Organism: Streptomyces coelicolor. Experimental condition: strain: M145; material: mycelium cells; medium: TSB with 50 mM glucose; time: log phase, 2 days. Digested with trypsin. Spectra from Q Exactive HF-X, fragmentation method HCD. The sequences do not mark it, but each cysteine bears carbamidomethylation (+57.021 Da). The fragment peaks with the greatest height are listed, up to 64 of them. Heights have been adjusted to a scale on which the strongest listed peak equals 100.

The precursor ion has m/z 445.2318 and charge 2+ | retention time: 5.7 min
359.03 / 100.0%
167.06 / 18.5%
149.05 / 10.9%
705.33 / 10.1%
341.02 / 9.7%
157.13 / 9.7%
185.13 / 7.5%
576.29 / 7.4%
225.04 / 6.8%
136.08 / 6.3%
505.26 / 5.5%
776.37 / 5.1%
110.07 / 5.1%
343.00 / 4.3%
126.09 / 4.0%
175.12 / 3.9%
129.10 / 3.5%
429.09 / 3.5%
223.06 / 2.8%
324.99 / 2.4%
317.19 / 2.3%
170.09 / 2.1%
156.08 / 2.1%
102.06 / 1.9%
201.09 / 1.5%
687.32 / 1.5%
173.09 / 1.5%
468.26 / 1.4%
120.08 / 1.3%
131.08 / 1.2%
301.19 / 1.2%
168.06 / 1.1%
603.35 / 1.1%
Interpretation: LAEAGMAAR
Chance of being right: 99%
Modified residues: none | Precursor mass error: +0.3 ppm | Share of listed intensity explained: 22% | Protein match: Fructose-bisphosphate aldolase (fba, Q9X8R6) | Measured neutral mass: 888.449 Da
Fragment assignments:
- y7, 705.33
- a2, 157.13
- b2, 185.13
- y6, 576.29
- y5, 505.26
- y8, 776.37
- y1, 175.12
- y3, 317.19
- immonium E, 102.06
- y7-H2O, 687.32